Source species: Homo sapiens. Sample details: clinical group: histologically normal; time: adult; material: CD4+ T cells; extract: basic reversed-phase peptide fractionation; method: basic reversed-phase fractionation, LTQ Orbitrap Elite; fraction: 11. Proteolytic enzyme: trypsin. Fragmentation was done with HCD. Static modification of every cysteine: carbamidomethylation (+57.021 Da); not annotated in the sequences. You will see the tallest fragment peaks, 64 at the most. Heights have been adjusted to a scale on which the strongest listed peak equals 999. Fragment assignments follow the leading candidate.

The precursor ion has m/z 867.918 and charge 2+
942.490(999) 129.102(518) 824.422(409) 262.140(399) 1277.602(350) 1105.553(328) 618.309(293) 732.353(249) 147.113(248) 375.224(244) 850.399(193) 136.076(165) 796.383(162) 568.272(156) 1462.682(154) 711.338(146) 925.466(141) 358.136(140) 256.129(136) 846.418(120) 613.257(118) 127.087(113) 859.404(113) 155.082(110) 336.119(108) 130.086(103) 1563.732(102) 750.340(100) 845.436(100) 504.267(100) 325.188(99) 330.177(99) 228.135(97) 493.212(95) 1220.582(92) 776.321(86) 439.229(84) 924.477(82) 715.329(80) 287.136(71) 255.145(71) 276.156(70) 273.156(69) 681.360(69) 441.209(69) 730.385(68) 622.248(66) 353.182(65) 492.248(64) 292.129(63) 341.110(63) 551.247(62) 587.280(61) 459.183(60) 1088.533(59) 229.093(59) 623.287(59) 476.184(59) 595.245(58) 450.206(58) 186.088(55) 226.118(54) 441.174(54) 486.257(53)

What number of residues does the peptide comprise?
Length: 15 residues.

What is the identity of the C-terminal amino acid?
K, that is, lysine.

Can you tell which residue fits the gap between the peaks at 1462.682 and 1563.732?
The step is 101.050; threonine (T) has residue mass 101.048 and matches it.

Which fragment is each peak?
147.113 y_1, 262.140 y_2, 375.224 y_3, 504.267 y_4, 618.309 y_5, 732.353 y_6, 845.436 y_7, 942.490 y_8, 1105.553 y_9, 1220.582 y_10, 1277.602 y_11, 1462.682 y_13, 1563.732 y_14, 273.156 b_2, 330.177 b_3, 129.102 y_1-H2O, 130.086 y_1-NH3, 486.257 y_4-H2O, 715.329 y_6-NH3, 924.477 y_8-H2O, 925.466 y_8-NH3, 1088.533 y_9-NH3, 255.145 b_2-H2O, 256.129 b_2-NH3, 441.209 b_4-NH3, 613.257 b_6-NH3, 776.321 b_7-NH3, 859.404 parent-NH3(2+), 186.088 int(GQ), 228.135 int(LN), 229.093 int(NN), 287.136 int(TGQ), 325.188 int(PLN), 336.119 int(GDY), 358.136 int(NNE), 439.229 int(PLNN), 568.272 int(PLNNE), 681.360 int(PLNNEL), 136.076 imm. Y

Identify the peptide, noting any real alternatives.
- [+43.0058]-KTGQGDYPLNNELDK (99%)